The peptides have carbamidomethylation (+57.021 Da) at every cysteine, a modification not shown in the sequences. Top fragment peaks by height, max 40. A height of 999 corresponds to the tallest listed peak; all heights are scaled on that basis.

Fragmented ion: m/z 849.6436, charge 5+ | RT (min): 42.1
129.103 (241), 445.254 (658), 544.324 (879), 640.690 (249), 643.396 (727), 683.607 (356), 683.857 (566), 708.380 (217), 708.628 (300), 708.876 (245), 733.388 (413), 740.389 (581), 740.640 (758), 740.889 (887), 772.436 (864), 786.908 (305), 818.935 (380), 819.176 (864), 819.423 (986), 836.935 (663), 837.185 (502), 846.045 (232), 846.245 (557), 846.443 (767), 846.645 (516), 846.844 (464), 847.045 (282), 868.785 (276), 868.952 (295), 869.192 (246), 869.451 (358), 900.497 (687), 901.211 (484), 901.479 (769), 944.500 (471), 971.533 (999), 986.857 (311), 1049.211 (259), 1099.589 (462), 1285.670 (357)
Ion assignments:
mz,ion
445.254,y4
544.324,y5
643.396,y6
772.436,y7
900.497,y8
971.533,y9
1099.589,y10
1285.670,y11
944.500,b25+++
1049.211,b27+++
846.045,precursor-H2O^5
846.245,precursor-NH3^5
846.443,precursor-NH3^5 M+1
846.645,precursor-NH3^5 M+2
846.844,precursor-NH3^5 M+3
Assignment: ASKKDEHAELIVLRRGDYDAPTHQ(+0.98)VQWQAQEVVAQAR - uncertain, 55%; or ASKKDEHAELIVLRRGDYDAPTHQVQ(+0.98)WQAQEVVAQAR - outside chance, 20%; or ASKKDEHAELIVLRRGDYDAPTHQVQWQAQEVVAQAR with an M+1 precursor - outside chance, 15%
Source protein: Sialidase-2 (NEU2, Q9Y3R4)
Species: Homo sapiens
Precursor neutral mass: 4243.182 Da

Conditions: Material from Homo sapiens was analysed. The protease used was trypsin. Dissociation method: HCD.